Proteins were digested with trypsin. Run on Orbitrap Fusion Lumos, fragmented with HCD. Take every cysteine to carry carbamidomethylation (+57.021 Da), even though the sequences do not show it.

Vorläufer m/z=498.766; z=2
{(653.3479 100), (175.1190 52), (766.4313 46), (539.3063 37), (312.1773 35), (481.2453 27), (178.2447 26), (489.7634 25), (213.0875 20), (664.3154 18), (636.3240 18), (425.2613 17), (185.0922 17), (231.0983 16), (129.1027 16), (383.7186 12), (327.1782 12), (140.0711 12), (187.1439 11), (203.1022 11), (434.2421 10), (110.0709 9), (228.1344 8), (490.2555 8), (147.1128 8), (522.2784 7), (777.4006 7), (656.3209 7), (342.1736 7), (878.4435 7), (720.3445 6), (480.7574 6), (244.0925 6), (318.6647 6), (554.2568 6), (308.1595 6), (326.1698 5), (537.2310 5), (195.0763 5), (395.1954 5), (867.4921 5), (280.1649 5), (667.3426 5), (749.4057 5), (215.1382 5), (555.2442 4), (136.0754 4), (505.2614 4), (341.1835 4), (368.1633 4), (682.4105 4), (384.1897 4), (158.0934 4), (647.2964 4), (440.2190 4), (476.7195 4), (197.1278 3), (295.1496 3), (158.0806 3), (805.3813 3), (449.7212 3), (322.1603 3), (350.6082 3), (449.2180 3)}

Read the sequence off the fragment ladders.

From precursor m/z 498.766 and charge 2+, the neutral mass comes to 995.517 Da.

y series, C-terminal residue first, counted from water plus a proton (19.018):
y1 175.1190: +156.1012 = R
y2 312.1773: +137.0583 = H
y3 425.2613: +113.0840 = L/I
y4 539.3063: +114.0450 = N
y5 653.3479: +114.0416 = N
y6 766.4313: +113.0834 = L/I
Spacing between the final y ion and MH+: 230.09 = perhaps E + T, or M + V (order unknown)

What the steps support is [230.09]LNNLHR; they leave the rest open. Any L could be I.

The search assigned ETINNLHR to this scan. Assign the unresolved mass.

230.09: ET, 230.090 by calculation
The peptide's calculated mass is 995.515 Da.

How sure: 99%
Peak assignments: y5 653.35, y1 175.12, y6 766.43, y4 539.31, y2 312.18, precursor-H2O^2+ 489.76, b2-H2O 213.09, y5-NH3 636.32, y3 425.26, b2 231.10, y6^2+ 383.72, y5^2+ 327.18, TI-CO internal 187.14, a2 203.10, y7^2+ 434.24, immonium H 110.07, IN internal 228.13, precursor-NH3^2+ 490.26, y4-NH3 522.28, y5-NH3^2+ 318.66, b5-H2O 554.26, b3-H2O 326.17, b6-H2O 667.34, y6-NH3 749.41, TI internal 215.14, b5-NH3 555.24, y1-NH3 158.09, b4-H2O 440.22, TI-H2O internal 197.13, y2-NH3 295.15, b7-NH3 805.38